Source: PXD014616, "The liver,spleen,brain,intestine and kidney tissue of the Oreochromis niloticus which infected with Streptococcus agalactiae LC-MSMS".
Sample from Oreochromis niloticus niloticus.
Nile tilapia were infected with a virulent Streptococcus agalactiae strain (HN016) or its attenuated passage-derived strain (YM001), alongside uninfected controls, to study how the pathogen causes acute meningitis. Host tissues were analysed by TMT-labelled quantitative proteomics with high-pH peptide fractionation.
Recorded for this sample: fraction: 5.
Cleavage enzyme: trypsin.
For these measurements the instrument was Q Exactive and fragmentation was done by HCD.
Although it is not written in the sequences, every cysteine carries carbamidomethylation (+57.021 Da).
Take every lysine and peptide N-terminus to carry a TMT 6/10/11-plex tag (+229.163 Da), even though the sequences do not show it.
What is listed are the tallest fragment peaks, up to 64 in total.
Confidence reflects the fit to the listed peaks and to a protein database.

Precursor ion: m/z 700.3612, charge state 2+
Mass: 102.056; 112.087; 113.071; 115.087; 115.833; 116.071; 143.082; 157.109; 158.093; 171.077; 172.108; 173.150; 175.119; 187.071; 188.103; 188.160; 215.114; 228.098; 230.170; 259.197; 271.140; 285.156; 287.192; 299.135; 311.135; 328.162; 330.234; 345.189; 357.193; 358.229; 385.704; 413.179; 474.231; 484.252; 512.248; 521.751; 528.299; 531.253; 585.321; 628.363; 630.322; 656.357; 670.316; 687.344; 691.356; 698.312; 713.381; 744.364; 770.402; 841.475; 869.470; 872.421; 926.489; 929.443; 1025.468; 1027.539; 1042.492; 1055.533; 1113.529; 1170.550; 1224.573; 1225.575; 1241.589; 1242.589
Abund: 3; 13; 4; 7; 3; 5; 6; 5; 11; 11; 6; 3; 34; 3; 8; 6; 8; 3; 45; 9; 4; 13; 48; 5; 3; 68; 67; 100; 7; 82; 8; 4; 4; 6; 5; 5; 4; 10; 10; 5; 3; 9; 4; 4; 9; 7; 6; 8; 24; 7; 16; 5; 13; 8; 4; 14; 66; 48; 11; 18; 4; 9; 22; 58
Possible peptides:
1) GAP(+15.99)GGAGGVGEP(+15.99)GR	0.75
2) none of these	0.25
Fragment ions: y1 +R (175.119), y3 +P(+15.99)G (345.189), y4 +E (474.231), y5 +G (531.253), y6 +V (630.322), y7 +G (687.344), y8 +G (744.364), y10 +GA (872.421), y11 +G (929.443), y12 +P(+15.99) (1042.492), y12++ (521.751), y13 +A (1113.529), b1 +G (287.192), b2 +A (358.229), b4 +P(+15.99)G (528.299), b5 +G (585.321), b6 +A (656.357), b7 +G (713.381), b8 +G (770.402), b9 +V (869.470), b10 +G (926.489), b11 +E (1055.533), y1-H2O (157.109), y1-NH3 (158.093), y2-NH3 (215.114), y3-NH3 (328.162), y7-NH3 (670.316), y12-NH3 (1025.468), a1 (259.197), a2 (330.234), a6 (628.363), a9 (841.475), a11 (1027.539), precursor-H2O++ (691.356), internal P(+15.99)G-CO (143.082), internal P(+15.99)G (171.077), internal GE (187.071), internal P(+15.99)GG (228.098), internal GGVG (271.140), internal AGGV (285.156), internal AP(+15.99)GG (299.135), internal P(+15.99)GGAGG (413.179), E immonium (102.056), R-NH3 immonium (112.087), cleaved tag (230.170)